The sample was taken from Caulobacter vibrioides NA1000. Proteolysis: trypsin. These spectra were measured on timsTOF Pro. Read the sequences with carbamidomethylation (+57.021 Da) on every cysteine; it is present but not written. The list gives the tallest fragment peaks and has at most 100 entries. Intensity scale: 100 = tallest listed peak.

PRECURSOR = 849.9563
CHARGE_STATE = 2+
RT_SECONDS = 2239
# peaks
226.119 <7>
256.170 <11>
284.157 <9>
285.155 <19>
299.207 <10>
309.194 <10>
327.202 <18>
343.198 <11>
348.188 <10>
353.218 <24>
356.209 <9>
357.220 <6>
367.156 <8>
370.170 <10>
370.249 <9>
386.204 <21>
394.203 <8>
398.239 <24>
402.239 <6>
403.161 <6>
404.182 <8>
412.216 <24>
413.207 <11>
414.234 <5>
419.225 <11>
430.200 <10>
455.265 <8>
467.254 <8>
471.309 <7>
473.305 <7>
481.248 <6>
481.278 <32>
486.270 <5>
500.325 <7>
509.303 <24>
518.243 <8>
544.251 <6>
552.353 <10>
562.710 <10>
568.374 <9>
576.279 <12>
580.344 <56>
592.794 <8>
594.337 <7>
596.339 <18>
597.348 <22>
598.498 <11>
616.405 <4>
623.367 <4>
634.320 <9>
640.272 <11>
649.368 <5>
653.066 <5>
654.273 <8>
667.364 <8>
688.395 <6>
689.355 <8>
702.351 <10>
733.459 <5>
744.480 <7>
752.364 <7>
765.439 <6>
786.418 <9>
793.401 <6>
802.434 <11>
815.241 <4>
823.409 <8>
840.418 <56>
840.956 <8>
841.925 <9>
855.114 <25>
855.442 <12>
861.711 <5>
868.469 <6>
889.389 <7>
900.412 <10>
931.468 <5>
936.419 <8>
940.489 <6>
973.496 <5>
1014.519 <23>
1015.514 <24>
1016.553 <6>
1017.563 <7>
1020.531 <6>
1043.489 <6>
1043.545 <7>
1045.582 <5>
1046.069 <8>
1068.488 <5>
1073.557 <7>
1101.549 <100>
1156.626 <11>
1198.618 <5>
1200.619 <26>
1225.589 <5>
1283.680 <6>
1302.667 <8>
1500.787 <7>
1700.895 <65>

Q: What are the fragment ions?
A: 689.355 y6 | 802.434 y7 | 1014.519 y9 | 1101.549 y10 | 1200.619 y11 | 327.202 b4 | 398.239 b5 | 309.194 b4-H2O | 481.278 b6-H2O | 580.344 b7-H2O | 299.207 a4 | 284.157 VSP internal | 343.198 AATV internal | 1015.514 y9 isotope

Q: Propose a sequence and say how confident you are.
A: AALAATVSPDLITANDR
ID confidence: 99%

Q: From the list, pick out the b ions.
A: b4 and b5.

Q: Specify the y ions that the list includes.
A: y6, y7, y9, y10 and y11.

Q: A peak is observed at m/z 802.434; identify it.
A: The peak at m/z 802.434 belongs to y7, i.e. the last 7 residues (LITANDR), charge 1+.

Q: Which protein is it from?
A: ABC transporter substrate-binding protein (CCNA_01909, A0A0H3C925), residues 299 to 315.